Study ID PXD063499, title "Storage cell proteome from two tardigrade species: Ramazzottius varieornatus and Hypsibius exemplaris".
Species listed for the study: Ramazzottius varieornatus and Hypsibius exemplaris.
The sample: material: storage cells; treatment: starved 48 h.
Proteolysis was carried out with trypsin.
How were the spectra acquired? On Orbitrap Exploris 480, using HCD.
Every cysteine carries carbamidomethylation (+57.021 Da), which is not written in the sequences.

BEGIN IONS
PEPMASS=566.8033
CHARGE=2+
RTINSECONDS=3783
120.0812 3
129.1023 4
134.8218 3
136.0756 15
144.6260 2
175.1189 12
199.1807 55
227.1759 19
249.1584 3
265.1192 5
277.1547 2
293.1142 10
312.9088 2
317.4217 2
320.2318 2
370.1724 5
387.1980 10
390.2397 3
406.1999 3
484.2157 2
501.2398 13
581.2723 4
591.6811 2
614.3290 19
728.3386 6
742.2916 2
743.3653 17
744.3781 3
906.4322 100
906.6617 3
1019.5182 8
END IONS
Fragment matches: 175.1189 (y1), 387.1980 (y3), 501.2398 (y4), 614.3290 (y5), 743.3653 (y6), 906.4322 (y7), 1019.5182 (y8), 227.1759 (b2), 390.2397 (b3), 370.1724 (y3-NH3), 484.2157 (y4-NH3), 199.1807 (a2), 249.1584 (internal IY-CO), 265.1192 (internal YE-CO), 277.1547 (internal IY), 293.1142 (internal YE), 406.1999 (internal IYE), 136.0756 (imm Y)
Matches:
#1 IIYEINPDR: 99%
Mods: none | Elemental formula: C51H81N13O16 | Precursor error: -0.3 ppm | Share of listed intensity explained: 89% | Cleavages seen: 7 of 8 | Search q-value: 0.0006 | Source protein: Multifunctional protein ADE2 (BV898_14527, A0A9X6NC36) | Location: 15-23 | Measured neutral mass: 1131.592 Da | Residues whose order the peaks leave open: P7-D8